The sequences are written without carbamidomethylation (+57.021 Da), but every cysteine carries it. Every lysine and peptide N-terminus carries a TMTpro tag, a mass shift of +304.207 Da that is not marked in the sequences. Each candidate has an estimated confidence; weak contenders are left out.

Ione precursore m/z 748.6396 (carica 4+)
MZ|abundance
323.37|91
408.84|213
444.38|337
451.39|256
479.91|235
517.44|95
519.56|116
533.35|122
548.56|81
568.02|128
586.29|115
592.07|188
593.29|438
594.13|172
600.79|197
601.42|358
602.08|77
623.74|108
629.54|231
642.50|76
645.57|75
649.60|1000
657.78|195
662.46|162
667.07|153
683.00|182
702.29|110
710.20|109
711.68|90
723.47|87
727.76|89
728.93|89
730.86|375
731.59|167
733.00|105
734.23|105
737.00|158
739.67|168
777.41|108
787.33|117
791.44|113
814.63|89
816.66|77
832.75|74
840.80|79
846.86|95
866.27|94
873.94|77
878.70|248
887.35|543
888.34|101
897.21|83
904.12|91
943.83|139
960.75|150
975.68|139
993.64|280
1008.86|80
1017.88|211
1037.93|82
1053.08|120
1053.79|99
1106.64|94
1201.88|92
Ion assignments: 533.35: y4 | 662.46: y5 | 791.44: y6 | 993.64: y8 | 1106.64: y9 | 710.20: y12^2 | 904.12: y15^2 | 960.75: y16^2 | 1017.88: y17^2 | 1053.08: y18^2 | 517.44: b2 | 645.57: b3 | 816.66: b6 | 444.38: b7^2 | 730.86: b12^2 | 887.35: b15^2 | 943.83: b16^2
Candidate peptides:
1. LVQGGGAANLQFIQALLDSEEENDR, probability 0.99
Theoretical neutral mass: 2990.5270 Da; Mass error: +0.8 ppm; Protein: DDB1- and CUL4-associated factor 11 (DCAF11, Q8TEB1); Protein positions: 57-81; Protein's organism: Homo sapiens; Observed mass: 2990.529 Da; Residues whose order the peaks leave open: L1-V2, Q11-F12, Q14-A15, D18-S19, E22-R25

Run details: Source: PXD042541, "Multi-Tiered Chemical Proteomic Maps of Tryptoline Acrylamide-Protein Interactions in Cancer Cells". Biological source: Homo sapiens. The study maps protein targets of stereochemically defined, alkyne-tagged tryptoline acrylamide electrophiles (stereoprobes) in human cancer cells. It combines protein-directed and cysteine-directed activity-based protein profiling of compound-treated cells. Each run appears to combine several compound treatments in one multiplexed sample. The sample: strain: Ramos; material: cells. Protein digestion was performed with trypsin. Fragmentation technique: CID. Fragment m/z values are accurate only to about 0.5.